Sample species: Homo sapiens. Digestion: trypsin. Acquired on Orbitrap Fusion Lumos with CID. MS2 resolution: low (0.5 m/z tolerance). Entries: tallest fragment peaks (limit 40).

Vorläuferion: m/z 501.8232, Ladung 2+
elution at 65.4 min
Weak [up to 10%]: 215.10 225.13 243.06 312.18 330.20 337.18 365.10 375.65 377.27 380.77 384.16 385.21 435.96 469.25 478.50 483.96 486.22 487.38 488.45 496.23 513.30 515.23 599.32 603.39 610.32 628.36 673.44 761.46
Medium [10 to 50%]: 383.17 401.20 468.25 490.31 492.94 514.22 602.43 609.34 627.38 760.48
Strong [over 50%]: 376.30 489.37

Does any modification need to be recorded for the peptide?
Yes. Present: a TMT 6/10/11-plex tag on K7.

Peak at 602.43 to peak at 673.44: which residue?
The spacing of 71.01 matches alanine (A), whose residue mass is 71.04.

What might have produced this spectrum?
#1 EISAILK[+229.1629] - firm

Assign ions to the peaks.
y2 489.37
y1 376.30
b4-H2O 383.17
b5 514.22
b6 627.38
y3 602.43
b6-H2O 609.34
y2 M+1 490.31
y5 760.48
precursor-H2O++ 492.94
b4 401.20
b5 M+1 515.23
y1 M+1 377.27
b4-H2O M+1 384.16
b6 M+1 628.36
y5++ 380.77
a2 215.10
b2 243.06
y5 M+1 761.46
y3 M+1 603.39
y4 673.44
b6-H2O M+1 610.32
b3-H2O 312.18
a6 599.32
b5-H2O 496.23
b3 330.20
b2-H2O 225.13

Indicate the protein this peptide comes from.
Carboxymethylenebutenolidase homolog (CMBL, Q96DG6), residues 109 to 115 (not unique: other genes encoding it, 1).

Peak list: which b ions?
b2, b3, b4, b5 and b6.

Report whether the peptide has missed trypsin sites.
Zero missed sites.

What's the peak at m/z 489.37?
At m/z 489.37: y2, corresponding to the last 2 residues (LK), charge 1+.